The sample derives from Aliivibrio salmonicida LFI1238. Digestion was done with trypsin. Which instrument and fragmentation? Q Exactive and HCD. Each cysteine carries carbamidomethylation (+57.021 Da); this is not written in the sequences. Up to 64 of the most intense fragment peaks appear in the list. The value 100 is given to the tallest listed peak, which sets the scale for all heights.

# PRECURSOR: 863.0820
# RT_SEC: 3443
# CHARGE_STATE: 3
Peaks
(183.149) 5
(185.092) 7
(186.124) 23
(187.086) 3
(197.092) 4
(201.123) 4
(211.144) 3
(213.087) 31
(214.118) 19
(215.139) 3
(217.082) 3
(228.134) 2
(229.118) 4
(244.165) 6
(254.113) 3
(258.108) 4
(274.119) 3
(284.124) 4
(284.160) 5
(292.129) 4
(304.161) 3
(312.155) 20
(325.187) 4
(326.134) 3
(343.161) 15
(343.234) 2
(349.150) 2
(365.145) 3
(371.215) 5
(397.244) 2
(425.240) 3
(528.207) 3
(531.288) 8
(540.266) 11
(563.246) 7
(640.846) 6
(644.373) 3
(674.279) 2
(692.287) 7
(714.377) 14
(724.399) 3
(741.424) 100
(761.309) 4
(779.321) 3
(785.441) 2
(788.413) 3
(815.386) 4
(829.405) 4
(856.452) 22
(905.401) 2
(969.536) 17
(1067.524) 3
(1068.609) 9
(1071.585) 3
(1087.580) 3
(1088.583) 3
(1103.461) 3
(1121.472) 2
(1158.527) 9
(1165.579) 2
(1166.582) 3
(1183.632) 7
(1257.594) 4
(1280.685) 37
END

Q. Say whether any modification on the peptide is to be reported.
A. Modifications to report: none.

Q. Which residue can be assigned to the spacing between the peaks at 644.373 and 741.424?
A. Peak-to-peak difference 97.051; matches proline (P), residue mass 97.053.

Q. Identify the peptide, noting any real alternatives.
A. NVEPSSYQESWPDVLDPINLER
Confidence in the match: near certain, 99%
Could also be: none in contention

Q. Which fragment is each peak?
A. 183.149 is PI-CO internal, 185.092 is PS internal, 186.124 is a2, 197.092 is b2-NH3, 201.123 is VE-CO internal, 211.144 is PI internal, 213.087 is PD internal, 214.118 is b2, 217.082 is ES internal, 228.134 is IN internal, 229.118 is VE internal, 258.108 is QE internal, 274.119 is SW internal, 292.129 is YQ internal, 304.161 is y2, 312.155 is PDV internal, 325.187 is PIN internal, 326.134 is b3-NH3, 343.161 is b3, 371.215 is y6++, 425.240 is PDVL internal, 531.288 is y4, 540.266 is PDVLD internal, 563.246 is PSSYQ internal, 640.846 is y11++, 644.373 is y5, 692.287 is PSSYQE internal, 724.399 is y6-NH3, 741.424 is y6, 856.452 is y7, 905.401 is b8, 969.536 is y8, 1068.609 is y9, 1103.461 is b10-H2O, 1121.472 is b10, 1183.632 is y10, 1280.685 is y11

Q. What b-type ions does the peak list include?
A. b2, b3, b8 and b10.

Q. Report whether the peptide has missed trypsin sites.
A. No site was missed.

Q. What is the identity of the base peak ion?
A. The peak at m/z 741.424 is assigned to y6, which represents the last 6 residues (PINLER), charge 1+.

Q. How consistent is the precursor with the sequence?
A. From the calculated m/z, 863.0819, an error of +0.1 ppm follows.